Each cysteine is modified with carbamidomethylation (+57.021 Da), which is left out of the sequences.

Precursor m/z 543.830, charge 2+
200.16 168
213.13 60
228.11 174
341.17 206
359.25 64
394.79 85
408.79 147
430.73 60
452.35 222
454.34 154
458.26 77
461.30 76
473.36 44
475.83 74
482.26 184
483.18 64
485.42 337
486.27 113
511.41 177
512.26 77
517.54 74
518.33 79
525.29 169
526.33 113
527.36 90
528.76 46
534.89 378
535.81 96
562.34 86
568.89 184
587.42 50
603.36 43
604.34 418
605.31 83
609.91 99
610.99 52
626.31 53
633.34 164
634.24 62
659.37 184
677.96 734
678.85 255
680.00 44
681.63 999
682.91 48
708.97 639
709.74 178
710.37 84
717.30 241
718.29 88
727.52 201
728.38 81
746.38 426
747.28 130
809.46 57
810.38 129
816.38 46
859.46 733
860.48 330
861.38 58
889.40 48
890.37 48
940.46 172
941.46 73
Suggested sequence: NIIIATGSAVK
P(correct): 0.99
Elemental formula: C48H87N13O15; Matched intensity: 33%; Bond coverage: 6 of 10; Taxon: Ceratopteris richardii; Precursor neutral mass: 1085.645 Da; Residues the ladder does not order: N1-I2, G7-V10
Peak identities:
* 461.30 = y5+
* 562.34 = y6+
* 633.34 = y7+
* 746.38 = y8+
* 859.46 = y9+
* 228.11 = b2+
* 341.17 = b3+
* 454.34 = b4+
* 525.29 = b5+
* 626.31 = b6+
* 940.46 = b10+
* 200.16 = a2+
* 534.89 = p-H2O++
* 634.24 = y7+ 13C
* 747.28 = y8+ 13C
* 860.48 = y9+ 13C
* 941.46 = b10+ 13C

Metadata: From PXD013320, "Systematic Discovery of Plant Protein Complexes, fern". The sample originates from Ceratopteris richardii. The sample: run type: fraction series; material: frond extract; extract: native extract, size exclusion chromatography. Peptides were produced with trypsin as the protease. The peptides were measured on Orbitrap Fusion. Fragment tolerance: 0.5 m/z.